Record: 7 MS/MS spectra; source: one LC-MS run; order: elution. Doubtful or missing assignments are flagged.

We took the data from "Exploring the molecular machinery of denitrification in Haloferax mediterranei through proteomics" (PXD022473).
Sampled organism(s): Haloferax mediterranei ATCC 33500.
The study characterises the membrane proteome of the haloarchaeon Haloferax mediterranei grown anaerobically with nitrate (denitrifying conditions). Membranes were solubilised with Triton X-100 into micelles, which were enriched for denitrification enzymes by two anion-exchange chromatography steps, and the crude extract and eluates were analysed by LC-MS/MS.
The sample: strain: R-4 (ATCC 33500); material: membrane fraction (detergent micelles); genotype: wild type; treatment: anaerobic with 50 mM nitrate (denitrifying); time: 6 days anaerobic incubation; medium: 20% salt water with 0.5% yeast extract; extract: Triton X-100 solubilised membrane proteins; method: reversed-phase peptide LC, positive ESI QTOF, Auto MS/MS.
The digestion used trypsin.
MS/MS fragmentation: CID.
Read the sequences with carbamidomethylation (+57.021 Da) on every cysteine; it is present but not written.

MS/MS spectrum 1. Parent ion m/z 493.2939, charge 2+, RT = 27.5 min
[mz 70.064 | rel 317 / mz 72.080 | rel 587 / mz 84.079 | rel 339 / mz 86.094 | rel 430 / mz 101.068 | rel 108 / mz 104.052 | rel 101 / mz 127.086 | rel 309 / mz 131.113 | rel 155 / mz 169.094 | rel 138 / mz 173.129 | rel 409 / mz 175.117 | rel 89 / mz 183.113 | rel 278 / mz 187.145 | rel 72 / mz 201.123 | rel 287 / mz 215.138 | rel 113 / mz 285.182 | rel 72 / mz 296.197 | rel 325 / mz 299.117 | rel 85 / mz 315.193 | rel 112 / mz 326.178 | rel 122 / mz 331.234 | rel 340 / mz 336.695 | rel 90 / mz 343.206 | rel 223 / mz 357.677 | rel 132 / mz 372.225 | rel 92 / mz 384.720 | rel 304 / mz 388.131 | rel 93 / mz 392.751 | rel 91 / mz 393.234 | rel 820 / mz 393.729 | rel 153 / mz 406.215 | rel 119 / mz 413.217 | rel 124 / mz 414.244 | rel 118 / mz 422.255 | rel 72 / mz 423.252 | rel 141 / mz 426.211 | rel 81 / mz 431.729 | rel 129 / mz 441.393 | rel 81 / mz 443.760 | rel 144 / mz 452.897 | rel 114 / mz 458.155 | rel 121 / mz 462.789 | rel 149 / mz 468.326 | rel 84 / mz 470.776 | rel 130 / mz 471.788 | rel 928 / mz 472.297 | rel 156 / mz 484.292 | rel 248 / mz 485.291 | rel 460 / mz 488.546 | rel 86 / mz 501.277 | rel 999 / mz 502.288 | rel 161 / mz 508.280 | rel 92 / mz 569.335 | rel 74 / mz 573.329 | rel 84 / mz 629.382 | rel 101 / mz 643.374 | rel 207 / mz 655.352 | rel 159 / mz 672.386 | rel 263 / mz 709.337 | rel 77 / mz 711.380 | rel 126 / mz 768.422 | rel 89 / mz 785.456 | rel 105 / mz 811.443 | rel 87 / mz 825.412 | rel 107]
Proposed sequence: VTLK[Carbamyl]SAPAR, 90%
Formula: C42H76N14O13 | Intensity explained: 53%
Peak identities:
175.117: y1
343.206: y3
414.244: y4
501.277: y5
672.386: y6
336.695: y6²⁺
785.456: y7
393.234: y7²⁺
443.760: y8²⁺
201.123: b2
643.374: b6
326.178: y3-NH3
655.352: y6-NH3
768.422: y7-NH3
384.720: y7-NH3²⁺
183.113: b2-H2O
296.197: b3-H2O
173.129: a2
484.292: precursor-H2O²⁺
187.145: internal-TL-CO
215.138: internal-TL
372.225: internal-LK[Carbamyl]S
70.064: imm P
72.080: imm V
86.094: imm L/I

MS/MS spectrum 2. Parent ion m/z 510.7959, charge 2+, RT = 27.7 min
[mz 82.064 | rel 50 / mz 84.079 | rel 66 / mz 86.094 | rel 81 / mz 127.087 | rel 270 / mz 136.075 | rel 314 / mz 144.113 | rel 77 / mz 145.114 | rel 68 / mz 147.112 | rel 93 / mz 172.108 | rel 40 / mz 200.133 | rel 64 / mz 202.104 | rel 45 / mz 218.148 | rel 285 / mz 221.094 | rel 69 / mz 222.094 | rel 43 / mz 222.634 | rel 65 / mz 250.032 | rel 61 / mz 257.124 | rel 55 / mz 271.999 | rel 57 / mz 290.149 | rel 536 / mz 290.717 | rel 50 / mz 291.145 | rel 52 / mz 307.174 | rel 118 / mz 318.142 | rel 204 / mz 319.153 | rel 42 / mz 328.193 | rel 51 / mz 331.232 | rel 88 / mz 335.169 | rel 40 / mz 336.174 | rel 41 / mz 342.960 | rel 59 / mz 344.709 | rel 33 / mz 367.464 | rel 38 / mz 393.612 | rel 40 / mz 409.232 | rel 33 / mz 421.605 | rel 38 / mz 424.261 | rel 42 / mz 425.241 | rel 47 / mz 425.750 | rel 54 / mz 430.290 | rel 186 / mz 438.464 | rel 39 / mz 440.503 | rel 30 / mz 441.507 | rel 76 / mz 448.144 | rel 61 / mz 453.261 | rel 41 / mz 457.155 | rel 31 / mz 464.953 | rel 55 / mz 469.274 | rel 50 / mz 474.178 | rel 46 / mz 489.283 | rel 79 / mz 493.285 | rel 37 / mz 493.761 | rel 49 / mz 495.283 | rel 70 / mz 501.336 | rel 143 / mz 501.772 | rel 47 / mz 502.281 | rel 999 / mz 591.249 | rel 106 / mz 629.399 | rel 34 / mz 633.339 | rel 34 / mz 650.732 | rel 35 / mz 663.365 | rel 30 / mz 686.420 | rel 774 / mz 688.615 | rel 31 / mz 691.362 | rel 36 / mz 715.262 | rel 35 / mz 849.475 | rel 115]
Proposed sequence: K[Carbamyl]YGQAVIAK, 85% / none of these, 15%
Formula: C46H77N13O13 | Intensity explained: 52%
Peak identities:
147.112: y1
218.148: y2
331.232: y3
501.336: y5
629.399: y6
686.420: y7
849.475: y8
425.241: y8²⁺
335.169: b2
318.142: b2-NH3
144.113: a1
307.174: a2
502.281: precursor-NH3²⁺
257.124: internal-GQA
86.094: imm L/I
136.075: imm Y

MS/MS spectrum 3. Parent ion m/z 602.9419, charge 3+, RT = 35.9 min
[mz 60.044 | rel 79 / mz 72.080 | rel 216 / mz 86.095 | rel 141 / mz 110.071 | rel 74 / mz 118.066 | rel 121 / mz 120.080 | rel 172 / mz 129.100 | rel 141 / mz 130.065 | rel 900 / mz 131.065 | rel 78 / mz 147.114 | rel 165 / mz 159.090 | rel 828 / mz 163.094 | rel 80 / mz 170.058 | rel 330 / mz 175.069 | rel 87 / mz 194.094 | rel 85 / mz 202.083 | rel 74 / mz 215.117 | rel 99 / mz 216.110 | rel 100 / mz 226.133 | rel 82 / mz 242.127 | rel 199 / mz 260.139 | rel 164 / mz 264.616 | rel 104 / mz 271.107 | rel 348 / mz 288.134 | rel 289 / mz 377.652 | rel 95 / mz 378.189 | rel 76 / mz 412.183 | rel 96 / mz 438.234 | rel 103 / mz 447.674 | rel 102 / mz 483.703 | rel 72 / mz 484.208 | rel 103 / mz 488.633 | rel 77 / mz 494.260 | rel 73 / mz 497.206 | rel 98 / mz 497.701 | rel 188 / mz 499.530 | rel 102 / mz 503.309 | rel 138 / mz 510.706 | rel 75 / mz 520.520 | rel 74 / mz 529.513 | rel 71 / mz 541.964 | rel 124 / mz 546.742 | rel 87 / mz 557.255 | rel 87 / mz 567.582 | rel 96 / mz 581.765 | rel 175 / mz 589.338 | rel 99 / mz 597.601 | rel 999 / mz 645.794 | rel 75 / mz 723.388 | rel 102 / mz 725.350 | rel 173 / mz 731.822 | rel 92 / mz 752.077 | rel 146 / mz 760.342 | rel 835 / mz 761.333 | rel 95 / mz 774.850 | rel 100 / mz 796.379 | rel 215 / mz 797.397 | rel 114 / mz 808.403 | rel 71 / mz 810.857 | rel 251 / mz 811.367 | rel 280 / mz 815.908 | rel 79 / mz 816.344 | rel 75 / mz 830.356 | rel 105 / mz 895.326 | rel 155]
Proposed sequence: WTGN[Deamidated]GGSHNVAATDGSFK, 75% / WTGNGGSHN[Deamidated]VAATDGSFK, 15%
Positional isomers that this scan does not fully resolve.
Peak identities, assuming the first:
147.114: y1
438.234: y4
725.350: y7
796.379: y8
731.822: y15²⁺
760.342: y16²⁺
810.857: y17²⁺
288.134: b2
895.326: b9-NH3
447.674: b9-H2O²⁺
497.206: b10-H2O²⁺
497.701: b10-NH3²⁺
260.139: a2
202.083: internal-GGS
60.044: imm S
72.080: imm V
110.071: imm H
120.080: imm F
159.090: imm W

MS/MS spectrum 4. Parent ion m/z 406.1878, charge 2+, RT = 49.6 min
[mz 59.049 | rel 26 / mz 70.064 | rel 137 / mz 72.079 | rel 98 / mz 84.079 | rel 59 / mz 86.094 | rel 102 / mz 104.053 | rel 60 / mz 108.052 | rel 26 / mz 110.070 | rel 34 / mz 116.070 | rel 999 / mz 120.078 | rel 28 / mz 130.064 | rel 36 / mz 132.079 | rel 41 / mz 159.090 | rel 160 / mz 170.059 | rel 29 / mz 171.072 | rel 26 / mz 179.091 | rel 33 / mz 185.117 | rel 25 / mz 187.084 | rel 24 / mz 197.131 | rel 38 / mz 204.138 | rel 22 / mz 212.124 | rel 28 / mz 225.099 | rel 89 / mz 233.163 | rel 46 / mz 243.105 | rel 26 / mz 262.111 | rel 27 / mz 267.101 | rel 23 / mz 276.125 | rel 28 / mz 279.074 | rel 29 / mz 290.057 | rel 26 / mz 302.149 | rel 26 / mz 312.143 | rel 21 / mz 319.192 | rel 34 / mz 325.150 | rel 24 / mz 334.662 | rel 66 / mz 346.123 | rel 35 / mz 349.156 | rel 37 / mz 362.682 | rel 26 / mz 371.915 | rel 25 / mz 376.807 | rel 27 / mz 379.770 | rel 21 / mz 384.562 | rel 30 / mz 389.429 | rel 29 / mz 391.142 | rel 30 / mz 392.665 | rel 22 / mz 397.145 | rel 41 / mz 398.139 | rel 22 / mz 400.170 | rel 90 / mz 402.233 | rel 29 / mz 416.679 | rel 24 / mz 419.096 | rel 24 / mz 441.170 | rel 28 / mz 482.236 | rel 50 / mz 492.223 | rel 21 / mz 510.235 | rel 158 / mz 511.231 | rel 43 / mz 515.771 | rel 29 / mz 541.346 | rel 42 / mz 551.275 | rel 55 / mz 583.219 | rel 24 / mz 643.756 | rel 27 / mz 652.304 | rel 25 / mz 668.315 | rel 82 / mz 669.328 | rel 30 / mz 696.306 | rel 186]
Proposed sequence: SHGDLWP, 85% / none of these, 15%
Formula: C37H50N10O11 | Intensity explained: 55% | Specificity: one end was not made by the enzyme
Peak identities:
116.070: y1
302.149: y2
225.099: b2
397.145: b4
510.235: b5
696.306: b6
492.223: b5-H2O
482.236: a5
668.315: a6
70.064: imm P
86.094: imm L/I
110.070: imm H
159.090: imm W

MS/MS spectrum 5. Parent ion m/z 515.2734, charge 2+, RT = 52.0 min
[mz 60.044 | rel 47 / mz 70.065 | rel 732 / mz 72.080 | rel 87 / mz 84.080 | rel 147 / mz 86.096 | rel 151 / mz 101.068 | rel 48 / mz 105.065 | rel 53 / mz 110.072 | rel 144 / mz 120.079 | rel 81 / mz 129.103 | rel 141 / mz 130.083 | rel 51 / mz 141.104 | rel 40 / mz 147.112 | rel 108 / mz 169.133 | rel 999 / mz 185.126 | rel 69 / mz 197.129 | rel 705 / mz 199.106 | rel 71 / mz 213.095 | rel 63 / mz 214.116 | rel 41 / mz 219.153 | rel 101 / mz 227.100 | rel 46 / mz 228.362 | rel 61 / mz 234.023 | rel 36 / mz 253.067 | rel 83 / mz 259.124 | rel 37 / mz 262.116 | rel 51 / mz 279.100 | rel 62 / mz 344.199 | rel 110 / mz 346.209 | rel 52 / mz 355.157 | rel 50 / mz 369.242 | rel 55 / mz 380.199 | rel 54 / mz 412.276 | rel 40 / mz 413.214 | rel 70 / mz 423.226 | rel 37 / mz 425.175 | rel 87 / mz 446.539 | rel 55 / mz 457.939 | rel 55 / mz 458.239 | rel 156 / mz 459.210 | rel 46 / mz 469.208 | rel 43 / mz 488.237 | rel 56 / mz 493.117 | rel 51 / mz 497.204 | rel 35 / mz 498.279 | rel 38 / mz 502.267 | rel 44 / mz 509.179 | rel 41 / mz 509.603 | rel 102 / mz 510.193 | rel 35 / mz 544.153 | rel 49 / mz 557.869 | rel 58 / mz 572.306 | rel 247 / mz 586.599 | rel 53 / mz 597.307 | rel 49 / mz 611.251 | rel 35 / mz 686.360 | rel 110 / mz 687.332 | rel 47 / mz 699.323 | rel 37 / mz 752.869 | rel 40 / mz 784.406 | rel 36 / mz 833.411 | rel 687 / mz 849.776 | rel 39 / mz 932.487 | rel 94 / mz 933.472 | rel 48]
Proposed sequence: PVFNPEQAK, 99%
Formula: C47H72N12O14 | Intensity explained: 63% | Specificity: one end was not made by the enzyme
Peak identities:
147.112: y1
346.209: y3
572.306: y5
686.360: y6
833.411: y7
932.487: y8
197.129: b2
344.199: b3
458.239: b4
129.103: y1-H2O
169.133: a2
469.208: internal-NPEQ
70.065: imm P
72.080: imm V
84.080: imm K-NH3
120.079: imm F

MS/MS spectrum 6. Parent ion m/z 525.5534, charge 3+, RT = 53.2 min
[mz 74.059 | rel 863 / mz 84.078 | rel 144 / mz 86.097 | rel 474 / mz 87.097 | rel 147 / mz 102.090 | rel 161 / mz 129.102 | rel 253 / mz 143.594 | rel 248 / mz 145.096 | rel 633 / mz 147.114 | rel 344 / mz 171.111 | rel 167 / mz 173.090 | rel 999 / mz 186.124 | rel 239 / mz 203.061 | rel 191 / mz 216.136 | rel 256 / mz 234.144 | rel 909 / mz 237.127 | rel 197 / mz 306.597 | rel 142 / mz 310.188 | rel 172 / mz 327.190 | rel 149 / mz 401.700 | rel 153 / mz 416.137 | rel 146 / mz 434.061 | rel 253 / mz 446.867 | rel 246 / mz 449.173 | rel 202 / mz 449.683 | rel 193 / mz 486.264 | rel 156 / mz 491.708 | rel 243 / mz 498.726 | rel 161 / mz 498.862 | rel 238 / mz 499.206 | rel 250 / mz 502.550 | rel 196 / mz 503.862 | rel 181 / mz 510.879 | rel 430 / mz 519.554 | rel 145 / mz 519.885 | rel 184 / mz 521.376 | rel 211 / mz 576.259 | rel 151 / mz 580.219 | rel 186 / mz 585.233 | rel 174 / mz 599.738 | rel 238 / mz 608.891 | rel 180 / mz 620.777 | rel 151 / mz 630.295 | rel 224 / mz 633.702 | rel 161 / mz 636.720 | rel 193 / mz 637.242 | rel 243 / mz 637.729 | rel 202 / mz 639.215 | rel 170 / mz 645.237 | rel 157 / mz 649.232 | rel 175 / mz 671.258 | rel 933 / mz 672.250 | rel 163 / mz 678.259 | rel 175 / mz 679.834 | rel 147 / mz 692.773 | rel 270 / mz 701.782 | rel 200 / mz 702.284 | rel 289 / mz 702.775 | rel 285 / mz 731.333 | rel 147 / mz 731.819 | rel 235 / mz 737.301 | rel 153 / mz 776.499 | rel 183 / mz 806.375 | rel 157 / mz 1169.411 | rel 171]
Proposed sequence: none found

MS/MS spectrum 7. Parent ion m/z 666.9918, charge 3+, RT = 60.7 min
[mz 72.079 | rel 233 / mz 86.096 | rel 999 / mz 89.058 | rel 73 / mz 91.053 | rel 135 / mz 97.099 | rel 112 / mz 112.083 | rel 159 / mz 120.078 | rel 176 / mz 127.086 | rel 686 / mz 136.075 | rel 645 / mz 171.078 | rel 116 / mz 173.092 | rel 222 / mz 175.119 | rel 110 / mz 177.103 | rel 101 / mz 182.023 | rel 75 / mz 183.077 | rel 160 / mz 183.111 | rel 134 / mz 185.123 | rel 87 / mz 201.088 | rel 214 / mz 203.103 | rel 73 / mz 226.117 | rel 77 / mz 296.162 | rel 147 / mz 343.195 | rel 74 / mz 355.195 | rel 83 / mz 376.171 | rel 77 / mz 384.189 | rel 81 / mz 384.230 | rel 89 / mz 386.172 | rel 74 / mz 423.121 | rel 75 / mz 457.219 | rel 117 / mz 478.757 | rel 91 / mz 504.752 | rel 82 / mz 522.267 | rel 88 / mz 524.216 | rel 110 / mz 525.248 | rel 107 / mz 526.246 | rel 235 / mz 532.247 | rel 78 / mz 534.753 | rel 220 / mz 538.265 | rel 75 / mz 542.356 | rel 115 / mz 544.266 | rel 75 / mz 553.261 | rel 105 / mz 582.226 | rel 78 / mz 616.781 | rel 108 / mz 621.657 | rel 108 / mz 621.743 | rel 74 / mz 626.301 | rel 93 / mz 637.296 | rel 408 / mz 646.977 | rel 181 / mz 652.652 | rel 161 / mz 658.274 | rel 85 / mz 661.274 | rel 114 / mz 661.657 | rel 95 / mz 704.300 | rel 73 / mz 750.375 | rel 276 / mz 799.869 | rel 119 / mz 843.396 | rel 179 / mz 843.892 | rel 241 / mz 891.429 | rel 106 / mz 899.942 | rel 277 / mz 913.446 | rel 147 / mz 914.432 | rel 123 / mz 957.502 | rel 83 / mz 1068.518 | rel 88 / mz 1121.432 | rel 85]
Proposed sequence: EALSERDNK[Carbamyl]YLDFAER, 85% / none of these, 15%
Formula: C85H131N25O31 | Intensity explained: 50%
Peak identities:
175.119: y1
522.267: y4
637.296: y5
750.375: y6
913.446: y7
457.219: y7²⁺
799.869: y12²⁺
843.396: y13²⁺
899.942: y14²⁺
201.088: b2
891.429: y14-NH3²⁺
183.077: b2-H2O
296.162: b3-H2O
1068.518: b9-H2O
534.753: b9-H2O²⁺
616.781: b10-NH3²⁺
173.092: a2
86.096: imm L/I
120.078: imm F
136.075: imm Y
843.892: y13²⁺ 13C